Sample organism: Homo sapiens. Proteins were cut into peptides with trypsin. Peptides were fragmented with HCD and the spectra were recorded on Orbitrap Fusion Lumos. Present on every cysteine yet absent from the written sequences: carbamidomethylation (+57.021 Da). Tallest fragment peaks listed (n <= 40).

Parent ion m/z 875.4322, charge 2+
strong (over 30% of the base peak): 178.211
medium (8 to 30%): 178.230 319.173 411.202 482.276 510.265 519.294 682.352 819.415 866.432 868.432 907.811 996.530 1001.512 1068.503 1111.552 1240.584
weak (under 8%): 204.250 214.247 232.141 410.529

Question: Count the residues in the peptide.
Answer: It contains 14 residues.

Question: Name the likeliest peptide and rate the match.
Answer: [Gln->pyro-Glu]-QGK[GG]VEDKWYSLSGR - 0.99

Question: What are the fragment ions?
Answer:
ion	m/z
y2	232.141
y3	319.173
b3	411.202
b4	510.265
y5	519.294
y6	682.352
parent-H2O^2	866.432
y7	868.432
y8	996.530
b8	1068.503
y9	1111.552
y10	1240.584

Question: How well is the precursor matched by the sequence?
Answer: That is an error of +0.9 ppm, since the calculated m/z is 875.4314.

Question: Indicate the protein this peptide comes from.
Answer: Toll-interacting protein (TOLLIP, Q9H0E2), residues 144 to 157.